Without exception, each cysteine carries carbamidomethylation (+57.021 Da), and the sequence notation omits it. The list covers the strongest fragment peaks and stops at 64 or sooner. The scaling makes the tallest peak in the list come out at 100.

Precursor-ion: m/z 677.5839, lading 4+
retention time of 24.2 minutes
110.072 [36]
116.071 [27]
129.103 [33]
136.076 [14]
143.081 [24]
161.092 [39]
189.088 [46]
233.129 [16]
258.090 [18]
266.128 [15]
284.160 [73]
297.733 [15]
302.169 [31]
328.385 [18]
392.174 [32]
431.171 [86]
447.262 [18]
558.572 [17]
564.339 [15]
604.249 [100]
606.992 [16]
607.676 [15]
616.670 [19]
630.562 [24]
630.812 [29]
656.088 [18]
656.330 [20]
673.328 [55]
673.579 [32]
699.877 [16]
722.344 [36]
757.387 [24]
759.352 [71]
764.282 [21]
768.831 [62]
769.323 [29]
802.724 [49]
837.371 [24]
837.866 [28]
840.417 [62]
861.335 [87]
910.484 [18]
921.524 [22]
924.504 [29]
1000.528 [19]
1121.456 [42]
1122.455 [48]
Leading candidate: STLLQHQLLHTGEKPYPCPDCGR
P(correct): 0.99
PTMs: only the fixed ones
Molecular formula: C116H183N35O36S2
Error: +2.2 ppm
Backbone bonds with an ion: 11 of 22
Protein match: Zinc finger protein 689 (ZNF689, Q96CS4)
Location: 358-380
Organism: Homo sapiens
Neutral mass: 2706.306 Da
Stretches of unproven order: S1-T2, L4-Q5, H6-L8, T11-K14, P15-Y16, P19-D20, C21-R23
Assigned peaks: 604.25 is y(5) | 861.34 is y(7) | 431.17 is y(7)^2 | 284.16 is b(3)-H2O | 840.42 is y(21)^3 | 768.83 is y(13)^2 | 673.33 is parent-NH3^4 | 802.72 is y(20)^3 | 1122.46 is y(9) iso1 | 189.09 is b(2) | 1121.46 is y(9) | 161.09 is a(2) | 722.34 is y(18)^3 | 110.07 is imm(H) | 392.17 is y(3) | 673.58 is parent-NH3^4 iso1 | 302.17 is b(3) | 630.81 is y(21)^4 iso1 | 837.87 is y(14)^2 iso1 | 837.37 is y(14)^2 | 630.56 is y(21)^4 | 921.52 is b(8) | 764.28 is y(6) | 258.09 is internal PC | 558.57 is y(14)^3 | 266.13 is internal QH | 136.08 is imm(Y)

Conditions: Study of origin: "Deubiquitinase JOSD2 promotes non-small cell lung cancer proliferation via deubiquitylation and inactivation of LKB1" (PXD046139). Taxon: Homo sapiens. Sample details: material: cell lysate affinity pull-down. Digestion enzyme: trypsin. Fragmentation was carried out by HCD, with Q Exactive Plus as the instrument.